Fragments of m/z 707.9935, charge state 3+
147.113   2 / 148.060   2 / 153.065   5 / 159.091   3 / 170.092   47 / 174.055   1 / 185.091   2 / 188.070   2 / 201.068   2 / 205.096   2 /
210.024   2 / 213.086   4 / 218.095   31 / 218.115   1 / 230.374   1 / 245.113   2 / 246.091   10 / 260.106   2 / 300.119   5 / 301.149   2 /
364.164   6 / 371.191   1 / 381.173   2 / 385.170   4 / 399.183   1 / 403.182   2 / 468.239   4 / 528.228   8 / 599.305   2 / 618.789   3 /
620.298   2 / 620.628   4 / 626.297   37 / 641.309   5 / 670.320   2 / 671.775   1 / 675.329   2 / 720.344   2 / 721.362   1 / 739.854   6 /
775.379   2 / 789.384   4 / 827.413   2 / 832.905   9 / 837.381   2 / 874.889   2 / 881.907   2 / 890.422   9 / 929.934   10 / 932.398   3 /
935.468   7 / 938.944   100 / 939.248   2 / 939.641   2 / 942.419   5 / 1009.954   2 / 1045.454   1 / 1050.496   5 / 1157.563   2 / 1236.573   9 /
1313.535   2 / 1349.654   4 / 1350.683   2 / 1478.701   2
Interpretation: NMPDSVEIWDSKNNKCGKG
Confidence in the match: 99%
Formula: C88H140N26O31S2
Precursor error: -1.5 ppm
Intensity explained: 70%
Bond coverage: 11 of 18
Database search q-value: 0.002
Measured neutral mass: 2120.959 Da
Order not fixed by the main ion series: N1-M2, S11-K12, N13-K15, C16-G19
Fragment annotation: 938.944 y17^2 | 626.297 y17^3 | 218.095 a2 | 929.934 y17-H2O^2 | 246.091 b2 | 832.905 y15^2 | 1236.573 y11 | 890.422 y16^2 | 528.228 internal-PDSVE | 935.468 y9 | 739.854 y13^2 | 364.164 y4 | 641.309 internal-PDSVEI | 300.119 internal-PDS | 1050.496 y10 | 789.384 y14^2 | 468.239 y9^2 | 213.086 internal-PD | 1349.654 y12 | 618.789 y11^2 | 159.091 imm(W) | 1478.701 y13 | 720.344 y7 | 675.329 y12^2 | 881.907 y16-NH3^2 | 185.091 internal-PD-CO | 399.183 internal-PDSV

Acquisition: Venom (10 µg) reduced, alkylated, digested with trypsin/Glu-C/chymotrypsin at high and low ratios (MELD), pooled; nanoLC (HSS T3 C18) on Q Exactive Plus, positive mode, Top12 DDA. The sample: organism: Tityus metuendus; material: crude soluble venom; extract: multi-enzymatic limited digestion (trypsin, Glu-C, chymotrypsin); method: nanoLC-MS/MS, Q Exactive Plus, positive mode, DDA Top12. These are HCD spectra.